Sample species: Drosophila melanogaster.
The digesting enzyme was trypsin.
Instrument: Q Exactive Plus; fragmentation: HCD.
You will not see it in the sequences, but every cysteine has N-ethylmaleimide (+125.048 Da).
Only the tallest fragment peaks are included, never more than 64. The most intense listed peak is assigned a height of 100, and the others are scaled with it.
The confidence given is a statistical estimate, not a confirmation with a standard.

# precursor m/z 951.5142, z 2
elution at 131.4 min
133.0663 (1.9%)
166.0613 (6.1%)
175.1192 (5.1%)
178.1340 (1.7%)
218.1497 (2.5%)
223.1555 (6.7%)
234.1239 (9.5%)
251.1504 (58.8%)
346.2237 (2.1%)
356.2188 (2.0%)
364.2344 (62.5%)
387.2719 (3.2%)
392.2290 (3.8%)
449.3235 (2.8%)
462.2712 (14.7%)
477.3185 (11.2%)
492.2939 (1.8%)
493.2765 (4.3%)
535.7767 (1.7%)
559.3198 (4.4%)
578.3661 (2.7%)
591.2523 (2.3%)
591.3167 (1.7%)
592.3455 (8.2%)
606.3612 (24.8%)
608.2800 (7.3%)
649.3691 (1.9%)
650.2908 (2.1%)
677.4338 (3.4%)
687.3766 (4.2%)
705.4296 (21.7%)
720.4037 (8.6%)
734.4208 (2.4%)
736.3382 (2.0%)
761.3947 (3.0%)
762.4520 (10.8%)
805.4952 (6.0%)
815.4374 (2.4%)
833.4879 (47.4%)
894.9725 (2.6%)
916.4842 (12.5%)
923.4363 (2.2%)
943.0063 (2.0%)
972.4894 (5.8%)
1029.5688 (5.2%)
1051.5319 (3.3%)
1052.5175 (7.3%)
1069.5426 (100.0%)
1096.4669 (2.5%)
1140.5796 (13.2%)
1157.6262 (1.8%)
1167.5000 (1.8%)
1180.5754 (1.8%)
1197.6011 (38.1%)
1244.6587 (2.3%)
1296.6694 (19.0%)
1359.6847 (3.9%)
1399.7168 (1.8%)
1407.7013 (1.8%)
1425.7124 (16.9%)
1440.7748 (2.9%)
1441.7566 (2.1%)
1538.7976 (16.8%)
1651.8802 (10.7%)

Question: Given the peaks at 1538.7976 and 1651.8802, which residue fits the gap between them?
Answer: A residue mass of 113.0841, that of leucine or isoleucine (L/I), matches the observed gap of 113.0826.

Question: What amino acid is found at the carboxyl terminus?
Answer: Lysine (K).

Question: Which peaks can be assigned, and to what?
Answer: y2 +AK (218.1497), y4 +PF (462.2712), y7 +GNQ (761.3947), y9 +PN (972.4894), y10 +P (1069.5426), y11 +A (1140.5796), y12 +G (1197.6011), y13 +V (1296.6694), y14 +E (1425.7124), y15 +I (1538.7976), y16 +I (1651.8802), y17^2 +H (894.9725), b2 +LH (251.1504), b3 +I (364.2344), b4 +I (477.3185), b5 +E (606.3612), b6 +V (705.4296), b7 +G (762.4520), b8 +A (833.4879), y10-NH3 (1052.5175), y12-NH3 (1180.5754), y14-H2O (1407.7013), b3-H2O (346.2237), b12-NH3^2 (591.3167), a2 (223.1555), a4 (449.3235), a5 (578.3661), a6 (677.4338), a8 (805.4952), parent-NH3^2 (943.0063), IIE internal (356.2188), HIIE internal (493.2765), PPNGNQ internal (608.2800)

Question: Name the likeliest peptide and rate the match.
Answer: LHIIEVGAPPNGNQPFAK (prob. 99%)

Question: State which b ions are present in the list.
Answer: b2, b3, b4, b5, b6, b7 and b8.

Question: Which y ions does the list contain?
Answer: y2, y4, y7, y9, y10, y11, y12, y13, y14, y15, y16 and y17.

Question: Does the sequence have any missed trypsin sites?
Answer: No.

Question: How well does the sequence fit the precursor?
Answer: -1.1 ppm, based on a calculated m/z of 951.5152.